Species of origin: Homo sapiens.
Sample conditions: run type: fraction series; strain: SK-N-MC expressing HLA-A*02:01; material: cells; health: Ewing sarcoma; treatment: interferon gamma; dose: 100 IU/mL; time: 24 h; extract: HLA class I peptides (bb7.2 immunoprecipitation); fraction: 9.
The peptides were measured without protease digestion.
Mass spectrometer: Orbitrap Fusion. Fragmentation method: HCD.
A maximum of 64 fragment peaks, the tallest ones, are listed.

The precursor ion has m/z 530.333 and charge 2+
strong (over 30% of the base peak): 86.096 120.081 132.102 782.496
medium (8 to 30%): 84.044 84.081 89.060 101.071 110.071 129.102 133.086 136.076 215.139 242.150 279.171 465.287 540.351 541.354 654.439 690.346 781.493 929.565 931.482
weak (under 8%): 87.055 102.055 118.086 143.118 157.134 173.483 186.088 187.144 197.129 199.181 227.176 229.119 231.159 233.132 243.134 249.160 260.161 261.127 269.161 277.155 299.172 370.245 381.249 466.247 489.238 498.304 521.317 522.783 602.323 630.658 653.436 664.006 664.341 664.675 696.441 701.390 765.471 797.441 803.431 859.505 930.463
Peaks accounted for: 132.102 -> y1 +L, 279.171 -> y2 +F, 370.245 -> b3 +KLQ, 540.351 -> b5 +LG, 653.436 -> b6 +L, 781.493 -> b7 +Q, 299.172 -> internal QLG, 84.044 -> immonium Q-NH3, 84.081 -> immonium K-NH3, 86.096 -> immonium L/I, 101.071 -> immonium Q, 120.081 -> immonium F
Candidate: KLQLGLQFL - 50%; KLQGLLQFL - 35%; something else - 15%
The evidence is split between these peptides.
Observed mass: 1058.651 Da